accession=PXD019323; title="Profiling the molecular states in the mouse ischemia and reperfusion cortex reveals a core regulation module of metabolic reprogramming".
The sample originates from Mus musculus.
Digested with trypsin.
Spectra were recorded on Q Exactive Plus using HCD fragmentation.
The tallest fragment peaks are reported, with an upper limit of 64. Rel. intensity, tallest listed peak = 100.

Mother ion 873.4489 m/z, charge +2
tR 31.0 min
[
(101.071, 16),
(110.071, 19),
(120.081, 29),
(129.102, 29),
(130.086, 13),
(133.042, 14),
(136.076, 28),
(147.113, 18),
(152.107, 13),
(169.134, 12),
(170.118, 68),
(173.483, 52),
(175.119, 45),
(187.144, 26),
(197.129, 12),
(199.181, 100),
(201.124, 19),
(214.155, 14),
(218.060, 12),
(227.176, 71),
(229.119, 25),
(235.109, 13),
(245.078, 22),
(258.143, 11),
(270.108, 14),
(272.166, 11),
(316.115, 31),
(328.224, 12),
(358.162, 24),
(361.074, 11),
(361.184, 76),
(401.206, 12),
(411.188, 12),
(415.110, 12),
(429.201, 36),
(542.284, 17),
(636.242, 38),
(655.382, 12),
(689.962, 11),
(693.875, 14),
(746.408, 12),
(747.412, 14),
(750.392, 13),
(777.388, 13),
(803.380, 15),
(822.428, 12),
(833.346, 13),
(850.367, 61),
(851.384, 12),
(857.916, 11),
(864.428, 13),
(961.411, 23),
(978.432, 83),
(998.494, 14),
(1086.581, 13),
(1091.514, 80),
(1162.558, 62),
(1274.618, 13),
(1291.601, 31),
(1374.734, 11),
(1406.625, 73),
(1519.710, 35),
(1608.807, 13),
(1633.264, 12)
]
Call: LLIDEAIQK(+86.04)C(+57.02)DGER
Match confidence: fairly high, 90%
Elemental formula: C73H124N20O27S
Calculated mass: 1744.8665 Da
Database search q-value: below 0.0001
Protein: Serine--tRNA ligase, cytoplasmic (Sars1, P26638)
Protein positions: 108-121
Taxon: Mus musculus
Assigned peaks: 199.181 (a2) | 978.432 (y7) | 1091.514 (y8) | 361.184 (y3) | 1406.625 (y11) | 227.176 (b2) | 1162.558 (y9) | 850.367 (y6) | 175.119 (y1) | 636.242 (y5) | 429.201 (IDEA internal) | 1519.710 (y12) | 316.115 (DEA internal) | 1291.601 (y10) | 229.119 (ID internal) | 358.162 (IDE internal) | 961.411 (y7-NH3) | 245.078 (DE internal) | 201.124 (ID-CO internal) | 101.071 (imm(Q)) | 133.042 (imm(C(cam))) | 833.346 (y6-NH3) | 777.388 (b13-H2O++)